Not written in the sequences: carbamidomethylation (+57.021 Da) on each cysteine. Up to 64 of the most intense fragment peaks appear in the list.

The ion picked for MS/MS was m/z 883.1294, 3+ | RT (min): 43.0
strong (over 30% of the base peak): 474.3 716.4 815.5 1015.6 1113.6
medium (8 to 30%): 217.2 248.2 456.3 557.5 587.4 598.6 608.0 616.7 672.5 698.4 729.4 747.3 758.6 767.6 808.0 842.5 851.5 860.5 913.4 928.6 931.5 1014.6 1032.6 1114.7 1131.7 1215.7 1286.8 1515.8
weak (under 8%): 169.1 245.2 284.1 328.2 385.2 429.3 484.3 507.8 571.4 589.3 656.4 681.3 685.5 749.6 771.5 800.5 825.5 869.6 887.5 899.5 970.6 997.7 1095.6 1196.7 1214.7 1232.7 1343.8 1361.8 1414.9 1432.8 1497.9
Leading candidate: LMAGSEGTLATVTEATVSLVEIPETK
How sure: 99%
Could also be: -
Modified residues: none; Bond coverage: 18 of 25; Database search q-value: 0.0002; Neutral mass: 2646.366 Da; Order not shown by the fragments: L1-M2, A3-E6, G7-T8, P23-E24, T25-K26
Fragment matches:
y4	474.3
y9	1015.6
y7	815.5
y6	716.4
b12-18	1113.6
y11	1215.7
y8	928.6
b14-18(2+)	672.5
y5	587.4
b13-18(2+)	608.0
b11-18	1014.6
b16-18	1515.8
b12	1131.7
b16-18(2+)	758.6
b10	931.5
b9-18	842.5
b17-18(2+)	808.0
y12	1286.8
b9	860.5
b11	1032.6
y10	1114.7
b8-18	729.4
b13(2+)	616.7
y2	248.2
b10-18	913.4
b16(2+)	767.6
a2	217.2
b18-18(2+)	851.5
y4-18	456.3
b8	747.3
y6-18	698.4
b13-18	1214.7
b2	245.2
b6	589.3
b15	1432.8
b6-18	571.4
y9-18	997.7
b13	1232.7
b14	1361.8
b14(2+)	681.3

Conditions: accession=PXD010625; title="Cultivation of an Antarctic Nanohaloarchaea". The sample: run type: fraction series; organism: Candidatus Nanohaloarchaeum antarcticus with Halorubrum lacusprofundi (enrichment co-culture); material: cells (whole cell protein extract); extract: SDS-PAGE gel slice, in-gel trypsin digest; fraction: gel slice 95-175 kDa. Cleaved with trypsin. The data come from Orbitrap Fusion Lumos. Fragments were measured at unit resolution, so match them within 0.5 m/z.